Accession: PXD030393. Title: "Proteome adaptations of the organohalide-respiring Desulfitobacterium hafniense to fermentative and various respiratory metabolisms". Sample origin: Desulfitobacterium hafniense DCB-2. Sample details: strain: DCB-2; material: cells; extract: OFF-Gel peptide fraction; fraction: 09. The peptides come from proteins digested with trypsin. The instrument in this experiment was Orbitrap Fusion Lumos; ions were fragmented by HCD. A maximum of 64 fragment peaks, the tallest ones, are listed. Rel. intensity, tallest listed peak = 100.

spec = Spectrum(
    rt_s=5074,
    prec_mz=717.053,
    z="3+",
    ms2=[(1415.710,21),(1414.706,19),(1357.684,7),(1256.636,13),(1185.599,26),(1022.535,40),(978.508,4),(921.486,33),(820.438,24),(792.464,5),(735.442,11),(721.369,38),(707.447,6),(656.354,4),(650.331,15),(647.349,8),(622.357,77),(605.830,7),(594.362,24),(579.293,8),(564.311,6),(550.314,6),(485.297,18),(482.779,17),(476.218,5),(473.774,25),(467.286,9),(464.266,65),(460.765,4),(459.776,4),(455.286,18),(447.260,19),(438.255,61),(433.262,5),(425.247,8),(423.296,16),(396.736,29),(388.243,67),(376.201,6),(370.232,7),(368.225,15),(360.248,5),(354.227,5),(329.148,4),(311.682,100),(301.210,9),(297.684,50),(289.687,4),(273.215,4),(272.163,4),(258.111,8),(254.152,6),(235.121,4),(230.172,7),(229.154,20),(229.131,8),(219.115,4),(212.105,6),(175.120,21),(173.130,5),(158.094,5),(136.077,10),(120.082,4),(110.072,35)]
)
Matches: {"(tmt)-ASPHIGTAYTTVAADAFAR": 0.99}
Mods: a TMT 6/10/11-plex tag on the N-terminus
Elemental formula: C93[13C]4H150N25[15N]O29
Theoretical neutral mass: 2148.1167 Da
Cleavages seen: 16 of 18
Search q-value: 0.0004
From protein: Methionine--tRNA ligase (metG, B8FY31)
Residues: 14-32
Precursor neutral mass: 2148.137 Da
Residues whose order the peaks leave open: A16-A18
Fragment matches:
110.072 Imm-H
120.082 Imm-F
136.077 Imm-Y
158.094 y1-NH3
175.120 y1
219.115 internal AF
229.131 y2-NH3
230.172 intact tag
235.121 internal PH
254.152 internal IGT-H2O
258.111 internal AAD
272.163 internal IGT
273.215 a1
301.210 b1
311.682 b4²⁺
329.148 internal AADA
360.248 a2
368.225 b5²⁺
370.232 b2-H2O
376.201 y3-NH3
388.243 b2
396.736 b6²⁺
438.255 b7-H2O²⁺
447.260 b7²⁺
464.266 y4
467.286 b3-H2O
473.774 b8-H2O²⁺
482.779 b8²⁺
485.297 b3
564.311 b9²⁺
579.293 y5
594.362 a4
605.830 b10-H2O²⁺
622.357 b4
650.331 y6
656.354 b11-H2O²⁺
707.447 a5
721.369 y7
735.442 b5
792.464 b6
820.438 y8
921.486 y9
1022.535 y10
1185.599 y11
1256.636 y12
1357.684 y13
1414.706 y14
1415.710 y14 iso1